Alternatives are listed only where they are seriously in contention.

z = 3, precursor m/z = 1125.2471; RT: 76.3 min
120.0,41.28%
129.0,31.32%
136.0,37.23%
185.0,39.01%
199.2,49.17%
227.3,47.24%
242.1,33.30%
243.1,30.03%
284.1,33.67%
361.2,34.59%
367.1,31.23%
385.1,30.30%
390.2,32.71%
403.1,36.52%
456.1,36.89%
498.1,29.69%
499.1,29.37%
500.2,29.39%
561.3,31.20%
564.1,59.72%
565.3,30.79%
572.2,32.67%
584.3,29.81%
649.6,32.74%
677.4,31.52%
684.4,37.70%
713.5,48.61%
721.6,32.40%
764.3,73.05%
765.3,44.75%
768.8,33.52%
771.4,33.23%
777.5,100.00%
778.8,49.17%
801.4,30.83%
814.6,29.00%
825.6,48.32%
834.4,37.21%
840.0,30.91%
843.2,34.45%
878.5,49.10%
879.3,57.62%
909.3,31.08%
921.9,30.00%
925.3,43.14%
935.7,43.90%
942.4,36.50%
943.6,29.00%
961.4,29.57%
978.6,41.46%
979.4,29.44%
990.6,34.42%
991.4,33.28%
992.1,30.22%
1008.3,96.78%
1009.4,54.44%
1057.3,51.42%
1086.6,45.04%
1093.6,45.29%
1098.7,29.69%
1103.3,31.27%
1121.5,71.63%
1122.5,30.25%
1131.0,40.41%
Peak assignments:
390.2: y(3) +NEK
564.1: y(5) +SS
677.4: y(6) +I
764.3: y(7) +S
879.3: y(8) +D
1008.3: y(9) +E
1121.5: y(10) +I
284.1: b(3) +LLG
713.5: b(13)++
777.5: b(14)++ +Q
834.4: b(15)++ +L
129.0: y(1)-H2O
199.2: a(2)
120.0: Imm-F
765.3: y(7) isotope
1009.4: y(9) isotope
1122.5: y(10) isotope
Candidate: LLGFGHFAVNQLQQLSDISAIIEDSISSNEK
Confidence: very strong
Mods: none
Formula: C149H237N39O50
Matched intensity: 35%
Bonds covered: 11 of 30
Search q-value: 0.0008
Protein: Ubiquitin carboxyl-terminal hydrolase 15 (UBP15, P50101)
Protein positions: 787-817
Taxon: Saccharomyces cerevisiae
Neutral mass: 3372.719 Da

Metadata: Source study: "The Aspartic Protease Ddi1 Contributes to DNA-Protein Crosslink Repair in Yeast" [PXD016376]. Species: Saccharomyces cerevisiae. Sample details: material: chromatin fraction. The digesting enzyme was trypsin. Fragmentation was carried out by HCD, with Orbitrap Fusion as the instrument. Low-resolution MS/MS; allow 0.5 m/z on fragment masses.